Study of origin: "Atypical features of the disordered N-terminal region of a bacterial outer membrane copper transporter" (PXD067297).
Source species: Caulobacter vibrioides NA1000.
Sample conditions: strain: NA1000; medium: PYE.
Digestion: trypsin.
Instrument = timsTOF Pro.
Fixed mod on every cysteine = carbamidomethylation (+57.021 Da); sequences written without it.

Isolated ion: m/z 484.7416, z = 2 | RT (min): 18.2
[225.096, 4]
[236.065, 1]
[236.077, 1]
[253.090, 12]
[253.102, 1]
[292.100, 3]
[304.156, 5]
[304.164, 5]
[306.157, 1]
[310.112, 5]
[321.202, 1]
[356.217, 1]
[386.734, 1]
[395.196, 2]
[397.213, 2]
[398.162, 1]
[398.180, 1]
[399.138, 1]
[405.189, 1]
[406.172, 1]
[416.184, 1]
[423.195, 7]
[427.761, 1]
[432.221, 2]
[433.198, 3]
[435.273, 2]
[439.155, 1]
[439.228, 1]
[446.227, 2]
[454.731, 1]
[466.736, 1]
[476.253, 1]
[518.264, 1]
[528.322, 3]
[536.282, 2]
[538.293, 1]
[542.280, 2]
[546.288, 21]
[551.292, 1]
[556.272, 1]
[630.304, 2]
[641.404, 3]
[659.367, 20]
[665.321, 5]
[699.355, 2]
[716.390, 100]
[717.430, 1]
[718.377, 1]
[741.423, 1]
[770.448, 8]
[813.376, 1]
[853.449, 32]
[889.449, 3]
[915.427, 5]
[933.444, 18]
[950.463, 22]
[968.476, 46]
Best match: DHGLIEER
How sure: confident, 99%
Elemental formula: C40H65N13O15 | Calculated monoisotopic mass: 967.4723 Da | Error: -3.8 ppm | Explained intensity: 71% | Bonds covered: 6 of 7 | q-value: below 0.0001 | Source protein: Methionine--tRNA ligase (metG, B8H5U4) | Cleavage: one end was not made by the enzyme | Order not shown by the fragments: E7-R8
Assignments: y2 +ER (304.16) | y3 +E (433.20) | y4 +I (546.29) | y5 +L (659.37) | y6 +G (716.39) | y7 +H (853.45) | b2 +DH (253.09) | b3 +G (310.11) | b4 +L (423.20) | b5 +I (536.28) | b6 +E (665.32) | y6-NH3 (699.36) | b3-H2O (292.10) | b4-H2O (405.19) | b5-H2O (518.26) | a2 (225.10) | parent (968.48) | int. LIE (356.22)